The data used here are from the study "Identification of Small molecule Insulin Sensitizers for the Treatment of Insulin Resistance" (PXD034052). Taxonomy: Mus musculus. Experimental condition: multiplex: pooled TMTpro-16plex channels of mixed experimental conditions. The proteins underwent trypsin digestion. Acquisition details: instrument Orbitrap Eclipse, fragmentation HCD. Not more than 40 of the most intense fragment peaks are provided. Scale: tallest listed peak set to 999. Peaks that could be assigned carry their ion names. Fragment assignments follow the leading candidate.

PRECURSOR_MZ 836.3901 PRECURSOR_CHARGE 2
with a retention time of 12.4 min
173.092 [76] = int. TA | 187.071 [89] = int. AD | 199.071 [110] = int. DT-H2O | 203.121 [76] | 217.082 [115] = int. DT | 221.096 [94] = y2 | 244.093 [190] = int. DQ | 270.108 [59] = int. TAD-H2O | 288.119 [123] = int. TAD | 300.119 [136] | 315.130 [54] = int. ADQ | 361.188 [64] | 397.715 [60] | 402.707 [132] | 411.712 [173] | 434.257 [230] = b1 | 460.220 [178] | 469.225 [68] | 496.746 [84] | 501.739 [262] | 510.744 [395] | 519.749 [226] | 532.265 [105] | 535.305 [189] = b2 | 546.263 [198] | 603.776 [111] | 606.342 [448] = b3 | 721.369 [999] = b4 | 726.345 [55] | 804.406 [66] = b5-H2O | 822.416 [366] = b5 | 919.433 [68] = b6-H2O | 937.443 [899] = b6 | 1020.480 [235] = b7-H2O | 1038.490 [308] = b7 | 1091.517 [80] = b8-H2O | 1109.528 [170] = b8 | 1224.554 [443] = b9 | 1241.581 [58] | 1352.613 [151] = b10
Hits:
* (tmtpro)-ETADTDTADQVMA (near certain)
PTMs: a TMTpro tag on the N-terminus
Molecular formula: C61[13C]7H111N15[15N]2O29S
Precursor error: +1.6 ppm
Intensity explained: 70%
Bond coverage: 11 of 12
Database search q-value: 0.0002
Protein: Alpha-actinin-1 (Actn1, Q7TPR4)
Location: 819-831
Organism: Mus musculus
Neutral mass: 1670.766 Da